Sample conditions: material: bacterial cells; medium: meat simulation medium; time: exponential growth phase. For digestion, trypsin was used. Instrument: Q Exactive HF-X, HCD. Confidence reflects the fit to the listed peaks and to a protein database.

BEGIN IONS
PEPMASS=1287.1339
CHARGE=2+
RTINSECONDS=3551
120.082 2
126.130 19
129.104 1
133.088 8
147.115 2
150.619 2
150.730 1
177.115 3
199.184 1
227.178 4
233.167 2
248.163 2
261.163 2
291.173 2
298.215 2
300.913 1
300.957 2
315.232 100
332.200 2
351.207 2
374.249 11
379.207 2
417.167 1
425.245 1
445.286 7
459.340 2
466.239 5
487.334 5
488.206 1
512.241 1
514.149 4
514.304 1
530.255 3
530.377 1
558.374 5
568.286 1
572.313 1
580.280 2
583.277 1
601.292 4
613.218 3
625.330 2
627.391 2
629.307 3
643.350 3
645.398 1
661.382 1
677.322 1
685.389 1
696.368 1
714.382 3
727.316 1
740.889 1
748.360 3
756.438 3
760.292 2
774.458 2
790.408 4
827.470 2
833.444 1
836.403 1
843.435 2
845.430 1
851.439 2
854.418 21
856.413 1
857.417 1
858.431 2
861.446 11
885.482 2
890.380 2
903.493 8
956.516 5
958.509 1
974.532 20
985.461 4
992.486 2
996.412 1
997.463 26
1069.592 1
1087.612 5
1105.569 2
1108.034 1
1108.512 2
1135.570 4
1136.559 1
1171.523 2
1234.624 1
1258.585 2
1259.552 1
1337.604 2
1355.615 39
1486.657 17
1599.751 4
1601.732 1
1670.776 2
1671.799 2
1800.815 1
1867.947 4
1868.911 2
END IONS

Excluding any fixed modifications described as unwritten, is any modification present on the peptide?
No modifications to list.

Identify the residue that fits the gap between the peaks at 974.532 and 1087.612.
Observed 113.080, residue mass 113.084, matched to leucine or isoleucine (L/I).

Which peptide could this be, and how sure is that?
IIFIASEEAIMPSGEMPQYSMTK
Chance of being right: 99%

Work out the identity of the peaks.
120.082 [immonium F], 129.104 [y(1)-H2O], 147.115 [y(1)], 199.184 [a(2)], 227.178 [b(2)], 248.163 [y(2)], 332.200 [internal FIA], 374.249 [b(3)], 379.207 [y(3)], 417.167 [internal ASEE], 445.286 [internal IFIA], 459.340 [a(4)], 466.239 [y(4)], 487.334 [b(4)], 530.377 [a(5)], 558.374 [b(5)], 627.391 [b(6)-H2O], 629.307 [y(5)], 756.438 [b(7)-H2O], 836.403 [y(7)-H2O], 854.418 [y(7)], 885.482 [b(8)-H2O], 903.493 [b(8)], 956.516 [b(9)-H2O], 974.532 [b(9)], 985.461 [y(8)], 1087.612 [b(10)], 1171.523 [y(10)], 1337.604 [y(12)-H2O], 1355.615 [y(12)], 1486.657 [y(13)], 1599.751 [y(14)], 1670.776 [y(15)]

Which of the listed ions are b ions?
b2, b3, b4, b5, b8, b9 and b10.

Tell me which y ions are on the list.
y1, y2, y3, y4, y5, y7, y8, y10, y12, y13, y14 and y15.